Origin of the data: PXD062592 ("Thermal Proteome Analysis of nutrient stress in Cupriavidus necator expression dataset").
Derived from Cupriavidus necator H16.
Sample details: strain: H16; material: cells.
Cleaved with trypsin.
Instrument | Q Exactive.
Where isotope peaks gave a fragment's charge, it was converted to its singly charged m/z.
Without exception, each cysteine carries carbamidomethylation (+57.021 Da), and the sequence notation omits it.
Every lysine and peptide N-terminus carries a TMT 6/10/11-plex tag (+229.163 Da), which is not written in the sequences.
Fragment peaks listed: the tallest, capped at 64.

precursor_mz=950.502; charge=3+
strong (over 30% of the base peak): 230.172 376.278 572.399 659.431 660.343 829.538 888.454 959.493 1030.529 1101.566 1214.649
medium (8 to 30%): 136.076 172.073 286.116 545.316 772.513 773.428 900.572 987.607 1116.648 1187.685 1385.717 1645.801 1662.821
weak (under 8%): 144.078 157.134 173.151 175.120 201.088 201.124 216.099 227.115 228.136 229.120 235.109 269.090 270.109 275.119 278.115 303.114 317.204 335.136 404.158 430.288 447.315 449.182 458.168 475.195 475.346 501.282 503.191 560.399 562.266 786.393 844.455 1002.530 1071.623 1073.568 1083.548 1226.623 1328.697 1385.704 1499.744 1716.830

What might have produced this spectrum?
SLDDLDAAAINGNYAESAGLSPVK
How sure: very strong
Alternative assignments: none in contention

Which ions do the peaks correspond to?
* 376.28 = y1
* 475.35 = y2
* 572.40 = y3
* 659.43 = y4
* 772.51 = y5
* 829.54 = y6
* 900.57 = y7
* 987.61 = y8
* 1116.65 = y9
* 1187.69 = y10
* 317.20 = b1
* 430.29 = b2
* 545.32 = b3
* 660.34 = b4
* 773.43 = b5
* 888.45 = b6
* 959.49 = b7
* 1030.53 = b8
* 1101.57 = b9
* 1214.65 = b10
* 1328.70 = b11
* 1385.72 = b12
* 1662.82 = b14
* 1083.55 = b9-H2O
* 1645.80 = b14-NH3
* 1716.83 = b15-NH3
* 1002.53 = a8
* 1073.57 = a9
* 144.08 = internal NG-CO
* 172.07 = internal NG
* 201.09 = internal AE
* 201.12 = internal LS
* 216.10 = internal SAG
* 228.14 = internal IN
* 229.12 = internal LD
* 235.11 = internal YA
* 278.12 = internal NY
* 286.12 = internal NGN
* 335.14 = internal GNY
* 449.18 = internal NGNY
* 136.08 = immonium Y
* 230.17 = tag ion

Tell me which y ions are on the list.
y1, y2, y3, y4, y5, y6, y7, y8, y9 and y10.

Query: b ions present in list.
b1, b2, b3, b4, b5, b6, b7, b8, b9, b10, b11, b12 and b14.

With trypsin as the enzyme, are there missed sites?
No site was missed.

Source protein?
Lipoprotein (H16_A0813, Q0KDG1), residues 186 to 209.